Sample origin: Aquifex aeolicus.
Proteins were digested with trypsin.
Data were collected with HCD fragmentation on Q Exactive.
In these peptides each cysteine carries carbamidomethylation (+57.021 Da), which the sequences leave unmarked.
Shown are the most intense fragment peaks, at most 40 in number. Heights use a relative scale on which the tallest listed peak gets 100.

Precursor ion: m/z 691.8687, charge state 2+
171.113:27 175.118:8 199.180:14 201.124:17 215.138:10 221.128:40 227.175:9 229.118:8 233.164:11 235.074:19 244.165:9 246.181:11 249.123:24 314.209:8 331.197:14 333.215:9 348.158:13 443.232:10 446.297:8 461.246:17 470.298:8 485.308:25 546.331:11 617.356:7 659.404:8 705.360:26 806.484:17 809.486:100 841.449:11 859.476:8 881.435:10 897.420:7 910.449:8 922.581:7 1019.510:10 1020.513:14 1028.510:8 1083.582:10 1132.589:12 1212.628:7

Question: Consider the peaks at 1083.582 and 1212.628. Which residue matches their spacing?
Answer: The residue matching the gap of 129.046 is glutamate (E), residue mass 129.043.

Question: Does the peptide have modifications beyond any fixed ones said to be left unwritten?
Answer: No, none.

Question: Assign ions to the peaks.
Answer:
mz,ion
171.113,b(2)
246.181,y(2)
333.215,y(3)
446.297,y(4)
659.404,y(6)
806.484,y(7)
1083.582,y(9)
1212.628,y(10)

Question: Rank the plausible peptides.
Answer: VAENYFNVLSVK, secure, 99%

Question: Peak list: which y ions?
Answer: y2, y3, y4, y6, y7, y9 and y10.

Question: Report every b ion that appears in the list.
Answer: b2.

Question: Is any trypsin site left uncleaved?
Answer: Count: 0.

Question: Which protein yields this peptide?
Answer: Outer membrane efflux protein (aq_1059, O67158), residues 130 to 141.